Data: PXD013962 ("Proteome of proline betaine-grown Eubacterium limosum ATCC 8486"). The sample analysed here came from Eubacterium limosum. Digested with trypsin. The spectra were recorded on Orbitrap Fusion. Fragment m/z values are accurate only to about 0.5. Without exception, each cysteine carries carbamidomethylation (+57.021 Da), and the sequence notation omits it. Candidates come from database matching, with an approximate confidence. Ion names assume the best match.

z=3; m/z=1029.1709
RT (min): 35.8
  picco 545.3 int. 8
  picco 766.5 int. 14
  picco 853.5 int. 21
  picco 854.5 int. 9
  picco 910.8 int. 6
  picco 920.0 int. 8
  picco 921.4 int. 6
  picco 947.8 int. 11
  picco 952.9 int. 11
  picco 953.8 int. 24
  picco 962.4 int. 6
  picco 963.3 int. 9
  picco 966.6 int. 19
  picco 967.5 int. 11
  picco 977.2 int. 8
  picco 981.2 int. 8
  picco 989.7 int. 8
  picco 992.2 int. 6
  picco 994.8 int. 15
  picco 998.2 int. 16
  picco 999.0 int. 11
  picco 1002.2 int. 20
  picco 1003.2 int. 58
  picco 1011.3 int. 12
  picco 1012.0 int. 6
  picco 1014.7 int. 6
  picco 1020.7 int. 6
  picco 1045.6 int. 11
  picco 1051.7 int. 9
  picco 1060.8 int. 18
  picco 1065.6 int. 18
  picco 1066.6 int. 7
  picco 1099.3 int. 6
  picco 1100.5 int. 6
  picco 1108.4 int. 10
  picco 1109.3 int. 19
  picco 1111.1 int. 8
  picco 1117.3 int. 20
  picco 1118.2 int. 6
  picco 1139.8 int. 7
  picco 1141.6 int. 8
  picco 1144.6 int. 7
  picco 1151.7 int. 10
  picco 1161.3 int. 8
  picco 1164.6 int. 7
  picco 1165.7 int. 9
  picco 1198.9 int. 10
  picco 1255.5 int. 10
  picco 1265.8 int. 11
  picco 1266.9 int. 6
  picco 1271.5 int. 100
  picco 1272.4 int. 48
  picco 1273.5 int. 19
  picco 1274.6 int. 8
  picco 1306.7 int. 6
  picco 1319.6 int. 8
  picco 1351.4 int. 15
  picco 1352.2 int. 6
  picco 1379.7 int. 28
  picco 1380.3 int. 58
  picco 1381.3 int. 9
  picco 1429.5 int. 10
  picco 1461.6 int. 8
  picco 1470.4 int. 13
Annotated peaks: 766.5: y6, 853.5: y7 +S, 966.6: y8 +L, 1065.6: y9 +V, 1164.6: y10 +V, 1265.8: y11 +T, 962.4: y17(2+), 1109.3: y20(2+) +GVH, 1165.7: y21(2+) +L, 1271.5: y23(2+) +PN, 1351.4: y24(2+) +C, 1379.7: y25(2+) +G, 1429.5: y26(2+) +V, 545.3: b5, 1011.3: b19(2+), 1060.8: b20(2+) +V, 1117.3: b21(2+) +L, 1306.7: b24(2+) +SYE, 1470.4: b27(2+) +DLV, 1144.6: b11-18, 1002.2: b19-18(2+), 1051.7: b20-18(2+), 1151.7: b22-18(2+), 854.5: y7+i, 967.5: y8+i, 1066.6: y9+i, 1266.9: y11+i
Plausible peptides:
- DLVGCPNLGVHPCDNTATVVLSYEDLVK, almost certain
Elemental formula: C133H213N35O45S2 | Theoretical neutral mass: 3084.4896 Da | Share of listed intensity explained: 48% | Bond coverage: 15 of 27 | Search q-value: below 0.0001 | Species: Eubacterium limosum | Observed mass: 3084.491 Da | Residues the ladder does not order: D1-L2, P6-N7, G9-H11, P12-A17, Y23-E24, D25-V27